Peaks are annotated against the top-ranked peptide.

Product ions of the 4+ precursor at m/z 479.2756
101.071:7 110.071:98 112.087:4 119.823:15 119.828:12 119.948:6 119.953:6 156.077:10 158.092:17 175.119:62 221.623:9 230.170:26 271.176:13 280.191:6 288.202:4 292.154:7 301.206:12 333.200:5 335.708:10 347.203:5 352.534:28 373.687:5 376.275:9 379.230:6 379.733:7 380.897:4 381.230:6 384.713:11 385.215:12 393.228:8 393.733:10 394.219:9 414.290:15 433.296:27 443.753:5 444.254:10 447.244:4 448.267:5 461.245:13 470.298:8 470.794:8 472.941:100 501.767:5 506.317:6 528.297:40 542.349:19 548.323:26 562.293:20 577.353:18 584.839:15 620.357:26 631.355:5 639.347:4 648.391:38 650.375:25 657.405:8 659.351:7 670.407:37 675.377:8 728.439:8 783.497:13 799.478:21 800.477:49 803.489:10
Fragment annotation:
- y1 +R, 175.12
- y3 +AT, 347.20
- y4 +N, 461.25
- y5 +T, 562.29
- y6 +I, 675.38
- b5++, 528.30
- b5+++, 352.53
- b6++ +I, 584.84
- b7++ +A, 620.36
- y1-NH3, 158.09
- imm(H), 110.07
- imm(R-NH3), 112.09
- whole tag, 230.17
ID: [TMT6plex]-HDK[TMT6plex]TDIAITNATR
Confidence in the match: very strong, 99%
Modified residues: a TMT 6/10/11-plex tag on the N-terminus and a TMT 6/10/11-plex tag on K3; Bonds covered: 7 of 12; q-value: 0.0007

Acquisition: Taxonomy: Oceanidesulfovibrio marinus. Recorded for this sample: run type: fraction series; strain: CS1; material: cells. Digestion of the proteins employed trypsin. MS/MS on Q Exactive Plus, fragmentation by HCD.